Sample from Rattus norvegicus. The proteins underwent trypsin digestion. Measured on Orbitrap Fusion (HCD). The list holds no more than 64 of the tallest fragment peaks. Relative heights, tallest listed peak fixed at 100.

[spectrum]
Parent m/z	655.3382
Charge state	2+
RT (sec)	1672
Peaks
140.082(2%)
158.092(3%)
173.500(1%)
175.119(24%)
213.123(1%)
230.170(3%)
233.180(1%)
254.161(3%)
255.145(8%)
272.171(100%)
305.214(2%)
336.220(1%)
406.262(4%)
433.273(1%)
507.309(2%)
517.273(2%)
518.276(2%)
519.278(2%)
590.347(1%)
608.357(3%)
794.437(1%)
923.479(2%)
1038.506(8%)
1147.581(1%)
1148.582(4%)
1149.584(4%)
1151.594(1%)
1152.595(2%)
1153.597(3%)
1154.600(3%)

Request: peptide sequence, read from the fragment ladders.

Taking the precursor at m/z 655.3382 with its charge of 2+, we get a neutral mass of 1308.662 Da.

The b series goes from the N-terminus, and its starting value is a proton (1.007):
b1 406.262: +405.255 = T with the terminal +304.21
b2 507.309: +101.047 = T
b3 608.357: +101.048 = T
b4 794.437: +186.080 = W
b5 923.479: +129.042 = E
b6 1038.506: +115.027 = D
Difference between MH+ less water and the last b ion: 253.15 = maybe P + R; order not shown

Reading, N- to C-terminus: (+304.21)-TTTWED[253.15 Da] (unresolved stretches are given as masses).

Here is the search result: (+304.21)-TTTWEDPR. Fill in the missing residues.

- PR: calculated 253.154, observed 253.15
The peptide's calculated mass is 1308.663 Da.

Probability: 99%
Fragment matches:
- 158.092: y1-NH3
- 175.119: y1
- 254.161: y2-H2O
- 255.145: y2-NH3
- 272.171: y2
- 305.214: whole tag
- 406.262: b1
- 507.309: b2
- 590.347: b3-H2O
- 608.357: b3
- 794.437: b4
- 923.479: b5
- 1038.506: b6